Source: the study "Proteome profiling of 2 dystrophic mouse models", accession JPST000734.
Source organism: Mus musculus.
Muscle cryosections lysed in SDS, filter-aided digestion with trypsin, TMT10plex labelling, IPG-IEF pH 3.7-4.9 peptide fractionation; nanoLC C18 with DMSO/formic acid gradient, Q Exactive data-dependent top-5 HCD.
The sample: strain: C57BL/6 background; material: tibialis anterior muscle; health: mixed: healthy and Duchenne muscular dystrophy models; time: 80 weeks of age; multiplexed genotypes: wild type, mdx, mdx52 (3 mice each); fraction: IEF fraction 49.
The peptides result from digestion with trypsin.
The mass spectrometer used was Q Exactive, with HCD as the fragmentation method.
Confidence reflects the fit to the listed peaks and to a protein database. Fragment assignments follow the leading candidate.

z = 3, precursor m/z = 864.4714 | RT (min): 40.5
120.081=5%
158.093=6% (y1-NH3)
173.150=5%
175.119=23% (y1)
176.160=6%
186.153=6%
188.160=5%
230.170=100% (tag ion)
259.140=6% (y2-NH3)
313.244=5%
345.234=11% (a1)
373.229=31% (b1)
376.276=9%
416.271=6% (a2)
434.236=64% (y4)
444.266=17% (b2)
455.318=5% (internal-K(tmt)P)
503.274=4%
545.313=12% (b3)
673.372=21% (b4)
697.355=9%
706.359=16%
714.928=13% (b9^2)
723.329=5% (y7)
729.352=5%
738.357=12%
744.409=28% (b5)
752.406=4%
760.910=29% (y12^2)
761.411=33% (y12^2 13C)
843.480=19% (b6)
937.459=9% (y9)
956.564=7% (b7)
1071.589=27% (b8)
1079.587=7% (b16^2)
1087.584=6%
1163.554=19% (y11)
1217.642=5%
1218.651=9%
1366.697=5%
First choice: (tmt)-E(me)ATQAVLDK(tmt)PETLSSDASTR - 90%
Formula: C104[13C]8H189N27[15N]2O40
Monoisotopic mass: 2590.3856 Da
Precursor mass error: +2.6 ppm
Matched intensity: 81%
Cleavages seen: 13 of 19
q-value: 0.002
Species: Mus musculus
Neutral mass: 2590.392 Da
Order taken from the database: P10-E11, T12-L13, S14-D16, A17-T19